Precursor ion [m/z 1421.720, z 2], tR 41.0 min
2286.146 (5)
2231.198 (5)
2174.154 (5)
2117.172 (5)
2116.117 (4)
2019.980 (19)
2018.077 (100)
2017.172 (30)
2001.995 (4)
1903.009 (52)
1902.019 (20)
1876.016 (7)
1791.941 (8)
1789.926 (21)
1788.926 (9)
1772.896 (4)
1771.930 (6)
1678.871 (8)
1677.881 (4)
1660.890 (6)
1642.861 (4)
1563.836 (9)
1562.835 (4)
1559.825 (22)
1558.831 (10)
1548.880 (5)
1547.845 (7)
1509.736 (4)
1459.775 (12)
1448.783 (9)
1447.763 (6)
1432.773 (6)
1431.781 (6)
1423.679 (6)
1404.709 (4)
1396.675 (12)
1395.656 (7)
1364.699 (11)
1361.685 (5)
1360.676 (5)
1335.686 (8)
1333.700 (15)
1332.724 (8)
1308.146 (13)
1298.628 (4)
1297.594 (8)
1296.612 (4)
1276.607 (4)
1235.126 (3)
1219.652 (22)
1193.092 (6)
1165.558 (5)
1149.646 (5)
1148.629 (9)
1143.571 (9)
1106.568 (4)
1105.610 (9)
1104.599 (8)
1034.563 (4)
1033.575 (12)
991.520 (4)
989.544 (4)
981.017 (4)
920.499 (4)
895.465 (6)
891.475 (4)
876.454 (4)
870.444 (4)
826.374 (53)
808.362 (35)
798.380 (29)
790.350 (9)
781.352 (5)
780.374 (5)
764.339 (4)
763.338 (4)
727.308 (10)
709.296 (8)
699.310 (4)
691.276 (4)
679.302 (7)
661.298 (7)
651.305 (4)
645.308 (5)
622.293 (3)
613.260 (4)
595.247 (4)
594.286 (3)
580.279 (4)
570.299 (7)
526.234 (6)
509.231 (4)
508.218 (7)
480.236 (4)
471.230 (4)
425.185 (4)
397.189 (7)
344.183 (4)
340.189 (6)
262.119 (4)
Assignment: FGGYTSGGVPELMVIDAPVSHAVVTEIP
Estimated confidence: 90%
Not ruled out: none close
Formula: C129H200N30O40S | Monoisotopic mass: 2841.4259 Da | Intensity explained: 32% | Cleavages seen: 11 of 27 | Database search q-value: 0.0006 | From protein: Lipoprotein (MXAN_7089, Q1CWM1) | Position in protein: 179-206 | Species: Myxococcus xanthus | Neutral mass: 2841.425 Da
Interpreted peaks: 262.12 b3; 340.19 y3-H2O; 344.18 int. TEI; 397.19 a4; 425.19 b4; 471.23 int. PELM; 508.22 b5-H2O; 526.23 b5; 595.25 b6-H2O; 613.26 b6; 699.31 a8; 709.30 b8-H2O; 727.31 b8; 798.38 a9; 808.36 b9-H2O; 826.37 b9; 1033.58 y10-H2O; 1106.57 y22-H2O 2+; 1148.63 y11; 1165.56 b12; 1219.65 y12; 1296.61 b13; 1298.63 b26-H2O 2+; 1395.66 b14; 1447.76 y14; 1677.88 y16; 1678.87 y16 13C; 1902.02 y18-H2O; 2116.12 y20

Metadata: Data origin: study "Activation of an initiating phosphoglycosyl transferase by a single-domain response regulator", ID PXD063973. organism=Myxococcus xanthus DK 1622. Sample details: strain: DK1622 background; material: cells. Cleavage enzyme: trypsin. Fragmentation: HCD; instrument: Orbitrap Exploris 480.